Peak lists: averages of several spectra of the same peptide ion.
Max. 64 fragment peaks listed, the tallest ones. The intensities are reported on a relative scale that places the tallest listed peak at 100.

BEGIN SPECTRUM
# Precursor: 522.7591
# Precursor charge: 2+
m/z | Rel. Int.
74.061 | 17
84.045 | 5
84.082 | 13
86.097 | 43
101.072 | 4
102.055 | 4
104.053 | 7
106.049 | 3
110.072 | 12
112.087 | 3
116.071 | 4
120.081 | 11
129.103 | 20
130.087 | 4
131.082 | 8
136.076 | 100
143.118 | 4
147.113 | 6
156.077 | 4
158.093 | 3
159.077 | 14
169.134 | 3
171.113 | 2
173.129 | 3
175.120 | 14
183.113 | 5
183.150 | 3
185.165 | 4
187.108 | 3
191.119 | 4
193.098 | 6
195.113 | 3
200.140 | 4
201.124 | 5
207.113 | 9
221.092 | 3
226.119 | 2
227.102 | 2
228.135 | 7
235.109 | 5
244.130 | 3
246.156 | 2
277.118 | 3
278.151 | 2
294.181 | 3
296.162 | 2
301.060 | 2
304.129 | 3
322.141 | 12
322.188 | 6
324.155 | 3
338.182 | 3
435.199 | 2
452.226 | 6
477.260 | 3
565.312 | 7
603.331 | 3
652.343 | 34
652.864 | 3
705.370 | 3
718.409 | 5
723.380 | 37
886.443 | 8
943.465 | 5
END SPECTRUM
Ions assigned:
* 175.120 = y1
* 338.182 = y2
* 452.226 = y3
* 565.312 = y4
* 652.343 = y5
* 723.380 = y6
* 886.443 = y7
* 943.465 = y8
* 159.077 = b2
* 322.141 = b3
* 158.093 = y1-NH3
* 435.199 = y3-NH3
* 705.370 = y6-H2O
* 304.129 = b3-H2O
* 74.061 = a1
* 131.082 = a2
* 173.129 = internal-SL-CO
* 183.113 = internal-SL-H2O
* 193.098 = internal-GY-CO
* 200.140 = internal-LN-CO
* 201.124 = internal-SL
* 207.113 = internal-YA-CO
* 221.092 = internal-GY
* 228.135 = internal-LN
* 235.109 = internal-YA
* 86.097 = immonium L/I
* 112.087 = immonium R-NH3
* 136.076 = immonium Y
Peptide: TGYASLNYR
Assignment confidence: 99%
Modifications: none
Intensity explained: 69%
Backbone bonds with an ion: 8 of 8
Order not fixed by the main ion series: none

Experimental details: Material from Escherichia coli was analysed. Fragmentation: HCD.